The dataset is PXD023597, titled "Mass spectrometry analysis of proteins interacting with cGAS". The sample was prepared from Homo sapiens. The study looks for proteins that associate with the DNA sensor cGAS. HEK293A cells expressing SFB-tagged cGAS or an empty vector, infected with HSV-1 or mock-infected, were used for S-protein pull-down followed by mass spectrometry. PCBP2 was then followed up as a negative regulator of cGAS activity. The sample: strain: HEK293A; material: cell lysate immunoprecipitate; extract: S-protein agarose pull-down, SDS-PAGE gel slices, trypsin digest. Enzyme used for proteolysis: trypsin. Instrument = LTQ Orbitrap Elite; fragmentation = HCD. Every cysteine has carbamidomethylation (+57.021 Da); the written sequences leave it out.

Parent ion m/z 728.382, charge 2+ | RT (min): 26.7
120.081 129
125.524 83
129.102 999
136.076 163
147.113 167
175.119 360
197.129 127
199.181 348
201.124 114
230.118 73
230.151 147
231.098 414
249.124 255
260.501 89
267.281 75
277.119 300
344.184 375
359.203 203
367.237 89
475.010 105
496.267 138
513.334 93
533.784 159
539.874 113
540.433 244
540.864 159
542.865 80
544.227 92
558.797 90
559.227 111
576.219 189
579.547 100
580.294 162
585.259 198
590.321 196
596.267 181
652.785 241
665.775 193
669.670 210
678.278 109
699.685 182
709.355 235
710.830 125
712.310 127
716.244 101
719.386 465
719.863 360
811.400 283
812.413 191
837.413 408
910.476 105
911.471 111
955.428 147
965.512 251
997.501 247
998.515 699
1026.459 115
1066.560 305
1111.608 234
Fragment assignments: 175.119 = y1, 596.267 = y4, 709.355 = y5, 837.413 = y6, 965.512 = y7, 1066.560 = y8, 533.784 = y8²⁺, 590.321 = y9²⁺, 277.119 = b2, 249.124 = a2, 719.386 = precursor-H2O²⁺, 719.863 = precursor-NH3²⁺, 120.081 = F immonium, 136.076 = Y immonium
Assignment: EFLTKQIEYER
Reliability: 0.99
Could also be: n/a
PTMs: none
Molecular formula: C66H102N16O21
Monoisotopic mass: 1454.7405 Da
Organism: Homo sapiens
Residues whose order the peaks leave open: E1-F2, E8-E10